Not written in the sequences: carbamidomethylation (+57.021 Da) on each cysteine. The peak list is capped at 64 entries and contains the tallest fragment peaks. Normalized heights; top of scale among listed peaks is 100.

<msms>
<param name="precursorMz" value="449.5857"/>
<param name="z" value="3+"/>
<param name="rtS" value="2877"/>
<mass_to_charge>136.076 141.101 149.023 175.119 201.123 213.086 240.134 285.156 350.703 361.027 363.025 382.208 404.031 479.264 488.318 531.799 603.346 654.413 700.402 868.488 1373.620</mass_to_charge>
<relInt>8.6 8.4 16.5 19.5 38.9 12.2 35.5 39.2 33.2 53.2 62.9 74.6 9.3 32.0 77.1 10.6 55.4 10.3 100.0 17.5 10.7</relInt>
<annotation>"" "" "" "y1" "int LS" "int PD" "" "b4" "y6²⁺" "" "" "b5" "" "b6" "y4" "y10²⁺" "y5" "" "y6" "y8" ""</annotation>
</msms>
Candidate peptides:
* VGAGPPPAPDLSLR	0.99
Elemental formula: C60H99N17O18
Error: -0.1 ppm
Matched intensity: 70%
Cleavages seen: 7 of 13
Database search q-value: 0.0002
Measured neutral mass: 1345.735 Da

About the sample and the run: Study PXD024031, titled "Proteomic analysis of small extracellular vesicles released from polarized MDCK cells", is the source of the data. Species of origin: Canis lupus familiaris. Sample details: strain: MDCK; material: small extracellular vesicles (100,000 g pellet) from conditioned medium; medium: culture medium without fetal bovine serum. The protease used was trypsin. MS instrument: Q Exactive.